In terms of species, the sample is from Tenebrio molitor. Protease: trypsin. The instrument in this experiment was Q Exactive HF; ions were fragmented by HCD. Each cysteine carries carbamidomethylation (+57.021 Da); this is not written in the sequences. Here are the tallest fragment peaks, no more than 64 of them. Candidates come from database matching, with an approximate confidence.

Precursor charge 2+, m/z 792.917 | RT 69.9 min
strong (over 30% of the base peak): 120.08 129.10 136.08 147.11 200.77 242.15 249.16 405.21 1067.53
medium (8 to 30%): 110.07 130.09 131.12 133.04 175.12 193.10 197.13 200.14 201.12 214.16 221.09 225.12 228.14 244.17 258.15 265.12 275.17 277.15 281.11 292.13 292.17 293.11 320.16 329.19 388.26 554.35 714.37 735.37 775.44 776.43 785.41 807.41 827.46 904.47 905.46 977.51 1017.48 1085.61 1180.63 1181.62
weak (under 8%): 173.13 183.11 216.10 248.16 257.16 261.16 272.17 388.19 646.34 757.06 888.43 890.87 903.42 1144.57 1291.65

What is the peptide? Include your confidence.
IYQIYEGTTQIQK [0.99]

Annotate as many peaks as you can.
m/z 129.10: y(1)-H2O
m/z 130.09: y(1)-NH3
m/z 136.08: immonium Y
m/z 147.11: y(1)
m/z 249.16: a(2)
m/z 257.16: y(2)-H2O
m/z 258.15: y(2)-NH3
m/z 275.17: y(2)
m/z 277.15: b(2)
m/z 388.19: b(3)-NH3
m/z 388.26: y(3)
m/z 405.21: b(3)
m/z 646.34: y(11)-NH3(2+)
m/z 904.47: y(8)
m/z 1067.53: y(9)
m/z 1180.63: y(10)
m/z 1291.65: y(11)-NH3

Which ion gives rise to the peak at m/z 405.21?
The ion observed at m/z 405.21 is b(3). It represents the first 3 residues (IYQ), charge 1+.